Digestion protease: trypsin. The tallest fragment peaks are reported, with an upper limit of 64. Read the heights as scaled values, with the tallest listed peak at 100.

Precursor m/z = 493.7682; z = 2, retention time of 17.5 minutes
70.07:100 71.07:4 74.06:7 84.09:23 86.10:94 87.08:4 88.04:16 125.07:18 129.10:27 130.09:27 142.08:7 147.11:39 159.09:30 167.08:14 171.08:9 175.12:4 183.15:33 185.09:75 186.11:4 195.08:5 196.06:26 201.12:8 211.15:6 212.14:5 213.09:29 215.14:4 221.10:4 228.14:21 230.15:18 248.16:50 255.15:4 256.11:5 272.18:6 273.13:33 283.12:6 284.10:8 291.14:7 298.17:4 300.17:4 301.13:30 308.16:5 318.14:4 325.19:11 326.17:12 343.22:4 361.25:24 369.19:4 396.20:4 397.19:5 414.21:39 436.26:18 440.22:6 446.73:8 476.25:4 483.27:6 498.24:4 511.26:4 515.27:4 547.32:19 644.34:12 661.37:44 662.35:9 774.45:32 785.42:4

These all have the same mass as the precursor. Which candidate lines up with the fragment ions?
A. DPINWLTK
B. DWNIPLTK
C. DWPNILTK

Select A (DPINWLTK). Totals of matched b and y ions: 10 for A, 5 for B and 5 for C.

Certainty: high, 99%
Fragment matches:
ion	m/z
imm P	70.07
imm P isotope	71.07
imm T	74.06
imm L/I	86.10
a1	88.04
y1-H2O	129.10
y1-NH3	130.09
y1	147.11
imm W	159.09
a2	185.09
b2	213.09
internal LT	215.14
internal IN	228.14
y2-H2O	230.15
y2	248.16
internal WL-CO	272.18
internal NW-CO	273.13
a3	298.17
internal WL	300.17
internal NW	301.13
b3-H2O	308.16
internal PIN	325.19
b3	326.17
y3	361.25
internal INW	414.21
y7^2	436.26
b4	440.22
internal PINW	511.26
internal NWLT	515.27
y4	547.32
y5-NH3	644.34
y5	661.37
y6	774.45